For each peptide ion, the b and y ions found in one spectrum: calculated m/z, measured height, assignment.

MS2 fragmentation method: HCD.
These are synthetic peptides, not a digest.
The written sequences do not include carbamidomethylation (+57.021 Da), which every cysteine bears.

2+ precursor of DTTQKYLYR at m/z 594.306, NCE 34
pic 175.119 / 48 (y1)
pic 217.082 / 29 (b2)
pic 318.130 / 4 (b3)
pic 338.182 / 27 (y2)
pic 371.716 / 6 (y5^2)
pic 435.745 / 5 (y6^2)
pic 446.188 / 3 (b4)
pic 451.266 / 37 (y3)
pic 486.269 / 31 (y7^2)
pic 536.793 / 30 (y8^2)
pic 574.283 / 2 (b5)
pic 614.330 / 100 (y4)
pic 737.346 / 4 (b6)
pic 742.425 / 67 (y5)
pic 850.430 / 2 (b7)
pic 870.483 / 27 (y6)
pic 971.531 / 18 (y7)

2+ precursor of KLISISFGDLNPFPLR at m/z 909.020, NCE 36
pic 175.119 / 17 (y1)
pic 242.186 / 17 (b2)
pic 288.203 / 2 (y2)
pic 355.270 / 22 (b3)
pic 385.256 / 22 (y3)
pic 442.302 / 13 (b4)
pic 532.324 / 2 (y4)
pic 555.386 / 9 (b5)
pic 629.377 / 36 (y5)
pic 642.419 / 3 (b6)
pic 743.420 / 15 (y6)
pic 856.504 / 78 (y7)
pic 971.531 / 10 (y8)
pic 1028.552 / 42 (y9)
pic 1175.621 / 33 (y10)
pic 1262.653 / 100 (y11)
pic 1375.737 / 21 (y12)
pic 1462.769 / 51 (y13)
pic 1575.853 / 19 (y14)
pic 1688.937 / 2 (y15)

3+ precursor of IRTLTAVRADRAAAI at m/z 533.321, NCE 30
pic 132.102 / 29 (y1)
pic 203.139 / 21 (y2)
pic 270.192 / 8 (b2)
pic 456.293 / 12 (b8^2)
pic 501.314 / 21 (y5)
pic 549.325 / 38 (b10^2)
pic 557.820 / 8 (y11^2)
pic 585.372 / 4 (b5)
pic 614.362 / 12 (y12^2)
pic 616.341 / 4 (y6)
pic 656.409 / 17 (b6)
pic 664.886 / 100 (y13^2)
pic 687.378 / 21 (y7)

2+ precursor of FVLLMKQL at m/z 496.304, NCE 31
pic 247.144 / 100 (b2)
pic 360.228 / 23 (b3)
pic 373.236 / 17 (y6^2)
pic 388.255 / 32 (y3)
pic 473.312 / 8 (b4)
pic 519.296 / 43 (y4)
pic 632.380 / 36 (y5)
pic 745.464 / 87 (y6)

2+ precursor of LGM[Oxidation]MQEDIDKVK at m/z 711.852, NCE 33
pic 147.113 / 56 (y1)
pic 171.113 / 29 (b2)
pic 246.181 / 42 (y2)
pic 318.148 / 100 (b3)
pic 374.276 / 59 (y3)
pic 449.189 / 10 (b4)
pic 487.761 / 4 (y8^2)
pic 489.303 / 38 (y4)
pic 553.282 / 23 (y9^2)
pic 577.247 / 10 (b5)
pic 589.265 / 3 (b10^2)
pic 602.387 / 41 (y5)
pic 626.799 / 35 (y10^2)
pic 655.310 / 38 (y11^2)
pic 717.414 / 47 (y6)
pic 821.317 / 11 (b7)
pic 846.457 / 92 (y7)
pic 974.515 / 67 (y8)
pic 1049.428 / 5 (b9)
pic 1105.556 / 75 (y9)
pic 1309.613 / 9 (y11)

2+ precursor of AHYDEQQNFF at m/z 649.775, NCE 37
pic 166.086 / 40 (y1)
pic 209.103 / 100 (b2)
pic 308.622 / 3 (b5^2)
pic 313.155 / 17 (y2)
pic 372.167 / 49 (b3)
pic 372.651 / 9 (b6^2)
pic 487.194 / 43 (b4)
pic 616.236 / 56 (b5)
pic 744.295 / 37 (b6)
pic 872.353 / 24 (b7)
pic 986.396 / 15 (b8)

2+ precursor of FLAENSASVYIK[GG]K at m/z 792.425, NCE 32
pic 147.113 / 13 (y1)
pic 261.160 / 100 (b2)
pic 332.197 / 32 (b3)
pic 389.251 / 93 (y2)
pic 461.239 / 9 (b4)
pic 502.335 / 41 (y3)
pic 505.287 / 2 (y8^2)
pic 562.309 / 3 (y9^2)
pic 575.282 / 2 (b5)
pic 665.398 / 73 (y4)
pic 764.466 / 25 (y5)
pic 851.499 / 60 (y6)
pic 922.536 / 42 (y7)
pic 1009.568 / 40 (y8)
pic 1123.611 / 46 (y9)
pic 1252.653 / 32 (y10)
pic 1323.690 / 49 (y11)
pic 1436.774 / 2 (y12)

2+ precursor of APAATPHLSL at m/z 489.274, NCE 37
pic 110.071 / 39 (Imm-H)
pic 132.102 / 12 (y1)
pic 169.097 / 100 (b2)
pic 219.134 / 24 (y2)
pic 240.134 / 42 (b3)
pic 311.171 / 6 (b4)
pic 323.669 / 9 (b7^2)
pic 332.218 / 5 (y3)
pic 380.211 / 1 (b8^2)
pic 412.219 / 5 (b5)
pic 453.756 / 17 (y9^2)
pic 469.277 / 30 (y4)
pic 509.272 / 2 (b6)
pic 566.330 / 78 (y5)
pic 646.331 / 9 (b7)
pic 667.377 / 9 (y6)
pic 738.414 / 13 (y7)
pic 809.452 / 32 (y8)
pic 906.504 / 2 (y9)

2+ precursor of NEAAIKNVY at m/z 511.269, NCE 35
pic 182.081 / 59 (y1)
pic 244.093 / 100 (b2)
pic 315.130 / 59 (b3)
pic 386.167 / 35 (b4)
pic 395.193 / 12 (y3)
pic 499.251 / 12 (b5)
pic 523.287 / 47 (y4)
pic 636.372 / 18 (y5)
pic 707.409 / 12 (y6)
pic 741.389 / 24 (b7)
pic 778.446 / 18 (y7)

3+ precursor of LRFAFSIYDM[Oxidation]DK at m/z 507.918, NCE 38
pic 147.113 / 20 (y1)
pic 244.653 / 1 (b4^2)
pic 262.140 / 33 (y2)
pic 270.192 / 21 (b2)
pic 344.136 / 8 (y5^2)
pic 361.703 / 4 (b6^2)
pic 409.175 / 45 (y3)
pic 417.261 / 16 (b3)
pic 488.298 / 55 (b4)
pic 524.202 / 59 (y4)
pic 635.366 / 47 (b5)
pic 687.265 / 92 (y5)
pic 722.398 / 100 (b6)
pic 800.349 / 9 (y6)
pic 835.482 / 12 (b7)
pic 887.382 / 4 (y7)

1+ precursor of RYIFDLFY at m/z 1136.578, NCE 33
pic 320.172 / 3 (b2)
pic 329.150 / 1 (y2)
pic 433.256 / 2 (b3)
pic 580.324 / 6 (b4)
pic 695.351 / 100 (b5)
pic 808.435 / 7 (b6)
pic 955.504 / 11 (b7)

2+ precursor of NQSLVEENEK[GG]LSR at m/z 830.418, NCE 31
pic 175.119 / 6 (y1)
pic 243.109 / 67 (b2)
pic 262.151 / 12 (y2)
pic 330.141 / 22 (b3)
pic 375.235 / 9 (y3)
pic 443.225 / 10 (b4)
pic 542.293 / 8 (b5)
pic 609.310 / 3 (y9^2)
pic 617.373 / 11 (y4)
pic 709.368 / 5 (y11^2)
pic 746.416 / 10 (y5)
pic 773.397 / 3 (y12^2)
pic 860.458 / 26 (y6)
pic 989.501 / 35 (y7)
pic 1118.544 / 100 (y8)
pic 1217.612 / 86 (y9)
pic 1330.696 / 27 (y10)
pic 1417.728 / 48 (y11)

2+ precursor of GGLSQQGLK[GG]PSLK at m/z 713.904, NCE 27
pic 147.113 / 13 (y1)
pic 228.134 / 12 (b3)
pic 260.197 / 6 (y2)
pic 315.166 / 10 (b4)
pic 443.225 / 10 (b5)
pic 444.282 / 100 (y4)
pic 571.283 / 8 (b6)
pic 600.341 / 46 (y10^2)
pic 628.305 / 4 (b7)
pic 656.883 / 13 (y11^2)
pic 686.420 / 28 (y5)
pic 741.389 / 4 (b8)
pic 799.504 / 9 (y6)
pic 856.525 / 64 (y7)
pic 983.527 / 41 (b9)
pic 984.584 / 37 (y8)
pic 1112.642 / 9 (y9)
pic 1199.674 / 9 (y10)